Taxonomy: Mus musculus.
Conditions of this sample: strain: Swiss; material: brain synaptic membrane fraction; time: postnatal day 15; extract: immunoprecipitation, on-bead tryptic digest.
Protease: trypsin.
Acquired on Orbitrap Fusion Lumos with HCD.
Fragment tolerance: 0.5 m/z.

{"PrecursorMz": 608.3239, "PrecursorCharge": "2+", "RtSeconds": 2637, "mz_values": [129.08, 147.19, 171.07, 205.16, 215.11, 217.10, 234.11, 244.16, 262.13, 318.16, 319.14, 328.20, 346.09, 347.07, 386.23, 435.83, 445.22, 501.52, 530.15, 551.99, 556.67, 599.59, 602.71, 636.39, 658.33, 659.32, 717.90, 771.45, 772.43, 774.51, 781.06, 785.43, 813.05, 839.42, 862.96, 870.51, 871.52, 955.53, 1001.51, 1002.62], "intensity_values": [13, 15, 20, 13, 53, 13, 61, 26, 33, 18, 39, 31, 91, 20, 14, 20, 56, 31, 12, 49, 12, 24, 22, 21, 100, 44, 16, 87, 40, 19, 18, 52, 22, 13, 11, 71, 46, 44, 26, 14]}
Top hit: [Acetyl]-ATMVLPREEK - 99%
Monoisotopic mass: 1214.6329 Da | Matched intensity: 63% | Bond coverage: 6 of 9 | Source protein: Kinesin light chain 2 (Klc2, O88448) | Protein positions: 2-11 | Precursor neutral mass: 1214.633 Da
Annotated peaks:
- 658.33: y5
- 346.09: b3
- 771.45: y6
- 870.51: y7
- 445.22: b4
- 215.11: b2
- 551.99: y9++
- 871.52: y7 isotope
- 659.32: y5 isotope
- 772.43: y6 isotope
- 328.20: b3-H2O
- 501.52: y8++
- 1001.51: y8
- 599.59: parent-H2O++
- 435.83: y7++
- 318.16: a3
- 147.19: y1
- 1002.62: y8 isotope
- 386.23: y6++
- 129.08: y1-H2O